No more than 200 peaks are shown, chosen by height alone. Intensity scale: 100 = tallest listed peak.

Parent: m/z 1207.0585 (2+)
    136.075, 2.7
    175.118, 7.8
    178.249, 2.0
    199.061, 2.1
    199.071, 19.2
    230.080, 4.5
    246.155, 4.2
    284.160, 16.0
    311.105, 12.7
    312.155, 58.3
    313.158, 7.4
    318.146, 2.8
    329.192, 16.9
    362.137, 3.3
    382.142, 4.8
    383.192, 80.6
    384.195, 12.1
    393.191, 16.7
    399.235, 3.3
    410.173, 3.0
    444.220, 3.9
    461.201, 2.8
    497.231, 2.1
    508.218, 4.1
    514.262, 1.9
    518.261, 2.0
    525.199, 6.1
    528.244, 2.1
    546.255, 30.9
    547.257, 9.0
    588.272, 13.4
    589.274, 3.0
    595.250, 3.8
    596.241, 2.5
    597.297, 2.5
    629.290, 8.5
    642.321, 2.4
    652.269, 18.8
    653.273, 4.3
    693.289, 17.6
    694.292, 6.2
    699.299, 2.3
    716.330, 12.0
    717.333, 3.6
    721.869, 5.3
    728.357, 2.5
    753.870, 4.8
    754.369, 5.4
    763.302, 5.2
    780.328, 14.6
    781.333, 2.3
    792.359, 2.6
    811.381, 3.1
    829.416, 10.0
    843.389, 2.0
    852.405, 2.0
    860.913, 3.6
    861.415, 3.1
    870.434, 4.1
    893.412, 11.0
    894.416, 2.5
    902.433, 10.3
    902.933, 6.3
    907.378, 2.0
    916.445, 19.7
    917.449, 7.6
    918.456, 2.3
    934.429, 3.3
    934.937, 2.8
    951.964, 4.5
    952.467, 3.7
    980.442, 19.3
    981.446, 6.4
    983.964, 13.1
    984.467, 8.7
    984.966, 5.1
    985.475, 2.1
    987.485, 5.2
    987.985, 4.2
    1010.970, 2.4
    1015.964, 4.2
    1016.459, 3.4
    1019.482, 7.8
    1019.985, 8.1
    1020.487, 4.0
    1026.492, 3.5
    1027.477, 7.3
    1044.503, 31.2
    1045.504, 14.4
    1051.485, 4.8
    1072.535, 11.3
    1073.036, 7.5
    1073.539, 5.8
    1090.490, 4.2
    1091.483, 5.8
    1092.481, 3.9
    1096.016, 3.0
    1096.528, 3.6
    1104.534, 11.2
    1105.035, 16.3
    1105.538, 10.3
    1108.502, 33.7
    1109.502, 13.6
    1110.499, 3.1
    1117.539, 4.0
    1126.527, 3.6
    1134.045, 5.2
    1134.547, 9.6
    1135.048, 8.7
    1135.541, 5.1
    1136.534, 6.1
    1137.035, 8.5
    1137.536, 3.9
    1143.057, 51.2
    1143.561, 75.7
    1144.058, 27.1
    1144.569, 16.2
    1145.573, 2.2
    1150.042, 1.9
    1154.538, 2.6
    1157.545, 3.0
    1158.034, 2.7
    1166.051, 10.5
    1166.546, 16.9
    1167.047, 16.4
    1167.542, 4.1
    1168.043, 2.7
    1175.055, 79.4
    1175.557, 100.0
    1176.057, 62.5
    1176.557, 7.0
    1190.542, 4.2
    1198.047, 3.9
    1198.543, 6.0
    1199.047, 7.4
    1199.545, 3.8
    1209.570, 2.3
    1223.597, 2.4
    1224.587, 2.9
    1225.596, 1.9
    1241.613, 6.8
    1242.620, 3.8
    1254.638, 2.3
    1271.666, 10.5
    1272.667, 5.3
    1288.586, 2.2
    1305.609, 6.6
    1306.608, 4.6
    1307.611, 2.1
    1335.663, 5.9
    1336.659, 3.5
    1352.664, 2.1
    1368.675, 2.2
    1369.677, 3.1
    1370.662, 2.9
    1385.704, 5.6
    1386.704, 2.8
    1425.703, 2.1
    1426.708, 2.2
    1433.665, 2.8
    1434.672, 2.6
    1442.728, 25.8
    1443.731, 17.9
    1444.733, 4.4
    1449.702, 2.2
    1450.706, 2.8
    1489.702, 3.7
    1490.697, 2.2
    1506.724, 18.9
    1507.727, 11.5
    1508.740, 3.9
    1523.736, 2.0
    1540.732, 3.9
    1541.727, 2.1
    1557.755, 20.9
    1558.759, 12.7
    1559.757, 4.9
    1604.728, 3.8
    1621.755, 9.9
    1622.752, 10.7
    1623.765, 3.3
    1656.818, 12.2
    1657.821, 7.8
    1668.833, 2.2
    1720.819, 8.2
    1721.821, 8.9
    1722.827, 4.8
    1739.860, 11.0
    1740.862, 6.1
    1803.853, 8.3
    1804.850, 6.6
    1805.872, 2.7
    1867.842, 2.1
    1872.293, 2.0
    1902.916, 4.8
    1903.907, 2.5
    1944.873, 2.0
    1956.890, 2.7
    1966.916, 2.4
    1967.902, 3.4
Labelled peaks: imm Y (136.075), y1 (175.118), y2 (246.155), y3-CH4SO (329.192), y3 (393.191), GNKV internal (399.235), y4-CH4SO (444.220), y4 (508.218), y6-CH4SO (588.272), y6-CH4SO+i (589.274), y5 (595.250), y6 (652.269), y6+i (653.273), b6 (693.289), b6+i (694.292), y7-CH4SO (716.330), y7-CH4SO+i (717.333), y14-CH4SO²⁺ (721.869), y14²⁺ (753.870), y14²⁺+i (754.369), y7-NH3 (763.302), y7 (780.328), y7+i (781.333), b7 (792.359), y15²⁺ (811.381), y8-CH4SO (829.416), y16-NH3²⁺ (852.405), y16²⁺ (860.913), y16²⁺+i (861.415), y8 (893.412), y8+i (894.416), b8 (907.378), y9-CH4SO (916.445), y9-CH4SO+i (917.449), y9-CH4SO+2i (918.456), y9 (980.442), y9+i (981.446), b19²⁺ (1010.970), y10-CH4SO (1044.503), y10-CH4SO+i (1045.504), y10-H2O (1090.490), y10-NH3 (1091.483), y10-NH3+i (1092.481), y10 (1108.502), y10+i (1109.502), y10+2i (1110.499), prec-CH4SO²⁺ (1175.055), prec-CH4SO²⁺+i (1175.557), prec-CH4SO²⁺+2i (1176.057), prec-CH4SO²⁺+3i (1176.557), y11-NH3 (1190.542), prec-H2O²⁺ (1198.047), prec-H2O²⁺+i (1198.543), prec-H2O²⁺+2i (1199.047), prec-H2O²⁺+3i (1199.545), y12-CH4SO (1271.666), y12-CH4SO+i (1272.667), b12-NH3 (1288.586), b12 (1305.609), b12+i (1306.608), b12+2i (1307.611), y12 (1335.663), y12+i (1336.659), y13-CH4SO (1385.704), y13-CH4SO+i (1386.704), b13 (1433.665), b13+i (1434.672), y14-CH4SO (1442.728), y14-CH4SO+i (1443.731), y14-CH4SO+2i (1444.733), y13 (1449.702), y13+i (1450.706), y14-NH3 (1489.702), y14-NH3+i (1490.697), y14 (1506.724), y14+i (1507.727), y14+2i (1508.740), y15-CH4SO (1557.755), y15-CH4SO+i (1558.759), y15-CH4SO+2i (1559.757), y15-NH3 (1604.728), y15 (1621.755), y15+i (1622.752), y15+2i (1623.765), y16-CH4SO (1656.818), y16-CH4SO+i (1657.821), y16 (1720.819), y16+i (1721.821), y16+2i (1722.827)
Shortlist:
* (ac)-DGLAYMVDGNKVQSLQGSDM(ox)AR: low, 50%
Measured neutral mass: 2412.102 Da

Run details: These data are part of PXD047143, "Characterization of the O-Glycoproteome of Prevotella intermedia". Sample species: Prevotella intermedia ATCC 25611 = DSM 20706. Sample details: strain: ATCC 25611. Cleaved with trypsin. MS instrument: Orbitrap Fusion Lumos.